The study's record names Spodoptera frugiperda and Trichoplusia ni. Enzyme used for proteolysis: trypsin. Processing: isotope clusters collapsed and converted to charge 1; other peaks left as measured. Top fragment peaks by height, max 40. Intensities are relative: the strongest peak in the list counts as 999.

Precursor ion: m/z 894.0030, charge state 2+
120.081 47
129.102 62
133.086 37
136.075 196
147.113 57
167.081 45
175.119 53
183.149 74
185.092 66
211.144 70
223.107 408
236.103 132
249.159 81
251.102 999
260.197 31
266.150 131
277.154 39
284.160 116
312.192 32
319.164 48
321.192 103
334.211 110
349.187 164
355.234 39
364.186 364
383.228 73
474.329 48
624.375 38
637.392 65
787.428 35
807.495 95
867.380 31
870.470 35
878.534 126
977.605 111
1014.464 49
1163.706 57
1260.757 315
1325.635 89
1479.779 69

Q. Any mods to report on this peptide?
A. No, there is none to report.

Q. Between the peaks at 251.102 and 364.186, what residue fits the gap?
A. Spacing 113.084 -> leucine or isoleucine (L/I), residue mass 113.084.

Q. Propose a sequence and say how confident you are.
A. SYLYPSVVAGLYTLLK
Match probability: 99%

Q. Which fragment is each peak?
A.
147.113  y1
260.197  y2
474.329  y4
637.392  y5
807.495  y7
878.534  y8
977.605  y9
1163.706  y11
1260.757  y12
251.102  b2
364.186  b3
129.102  y1-18
223.107  a2
167.081  int. PS-18
185.092  int. PS
249.159  int. YL-28
266.150  int. PSV-18
277.154  int. YL
284.160  int. PSV
383.228  int. PSVV
136.075  Y immonium